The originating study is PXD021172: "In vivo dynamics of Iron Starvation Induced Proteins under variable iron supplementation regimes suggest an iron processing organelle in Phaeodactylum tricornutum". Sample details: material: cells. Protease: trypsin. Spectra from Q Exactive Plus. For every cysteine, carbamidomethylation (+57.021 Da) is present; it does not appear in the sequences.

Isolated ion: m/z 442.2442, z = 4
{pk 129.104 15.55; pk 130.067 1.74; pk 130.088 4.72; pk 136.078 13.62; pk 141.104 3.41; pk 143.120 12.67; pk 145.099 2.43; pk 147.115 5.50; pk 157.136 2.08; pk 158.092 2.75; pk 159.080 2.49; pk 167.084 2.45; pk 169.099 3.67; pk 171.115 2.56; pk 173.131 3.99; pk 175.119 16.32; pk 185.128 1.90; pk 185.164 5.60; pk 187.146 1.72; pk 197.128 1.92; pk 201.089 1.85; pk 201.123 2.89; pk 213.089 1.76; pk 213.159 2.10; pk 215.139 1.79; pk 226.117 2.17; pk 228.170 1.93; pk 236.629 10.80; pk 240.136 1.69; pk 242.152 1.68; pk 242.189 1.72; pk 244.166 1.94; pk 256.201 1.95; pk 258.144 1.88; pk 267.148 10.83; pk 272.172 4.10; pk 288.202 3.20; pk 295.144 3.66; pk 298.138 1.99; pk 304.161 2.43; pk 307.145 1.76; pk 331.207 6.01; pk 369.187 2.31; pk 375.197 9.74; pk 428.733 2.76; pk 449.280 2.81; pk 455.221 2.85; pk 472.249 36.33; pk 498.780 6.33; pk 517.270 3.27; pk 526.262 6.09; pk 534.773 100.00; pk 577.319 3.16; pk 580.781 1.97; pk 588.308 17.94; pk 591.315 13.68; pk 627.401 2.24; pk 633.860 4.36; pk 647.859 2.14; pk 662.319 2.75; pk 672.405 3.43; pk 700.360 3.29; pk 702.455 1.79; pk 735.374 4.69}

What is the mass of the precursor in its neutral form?
The m/z less the proton mass (1.00728), all multiplied by 4, is 1764.948 Da.

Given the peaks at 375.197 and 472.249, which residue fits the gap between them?
The residue mass of proline (P) is 97.053, which matches the gap of 97.052.

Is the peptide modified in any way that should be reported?
No, none.

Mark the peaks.
175.119 = y1 +R | 304.161 = y2 +E | 375.197 = y3 +A | 472.249 = y4 +P | 236.629 = y4 2+ | 700.360 = b6 | 428.733 = b7 2+ +R | 534.773 = b9 2+ +PD | 591.315 = b10 2+ +L | 647.859 = b11 2+ +L | 158.092 = y1-NH3 | 455.221 = y4-NH3 | 526.262 = b9-NH3 2+ | 298.138 = internal-PAE | 369.187 = internal-DRP

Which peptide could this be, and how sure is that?
RLESVDRPDLLPAER
Estimated probability: 99%

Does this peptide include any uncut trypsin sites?
Missed sites: 1, after R1.

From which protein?
TPM domain-containing protein (PTTT1_LOCUS27558, A0A8J9T7L0), residues 82 to 96.

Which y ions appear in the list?
y1, y2, y3 and y4.

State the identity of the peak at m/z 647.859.
m/z 647.859 = b11 2+; the first 11 residues (RLESVDRPDLL), charge 2+.